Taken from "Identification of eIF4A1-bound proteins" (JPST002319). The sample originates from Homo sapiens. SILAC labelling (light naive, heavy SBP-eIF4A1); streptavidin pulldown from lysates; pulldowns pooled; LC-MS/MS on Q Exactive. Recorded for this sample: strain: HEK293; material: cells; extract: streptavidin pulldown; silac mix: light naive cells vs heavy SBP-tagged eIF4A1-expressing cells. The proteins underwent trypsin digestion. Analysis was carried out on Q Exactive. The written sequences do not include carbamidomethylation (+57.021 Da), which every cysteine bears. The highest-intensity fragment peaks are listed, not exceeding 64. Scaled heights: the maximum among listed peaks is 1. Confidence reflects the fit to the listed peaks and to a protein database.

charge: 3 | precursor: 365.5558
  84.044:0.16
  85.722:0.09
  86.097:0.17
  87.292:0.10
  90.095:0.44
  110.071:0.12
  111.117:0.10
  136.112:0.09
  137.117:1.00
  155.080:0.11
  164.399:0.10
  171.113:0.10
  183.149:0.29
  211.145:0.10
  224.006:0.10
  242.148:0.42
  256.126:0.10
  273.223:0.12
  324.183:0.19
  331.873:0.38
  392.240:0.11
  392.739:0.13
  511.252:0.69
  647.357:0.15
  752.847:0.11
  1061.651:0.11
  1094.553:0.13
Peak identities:
ion	m/z
imm. L/I	86.097
a2	171.113
y2	242.148
y5^2	256.126
y6^2	324.183
y9^3	331.873
y7^2	392.240
y5	511.252
y6	647.357
Proposed peptides:
  TPIK(+8.01)K(+8.01)PGDGR(+10.01) 80%
Measured neutral mass: 1093.646 Da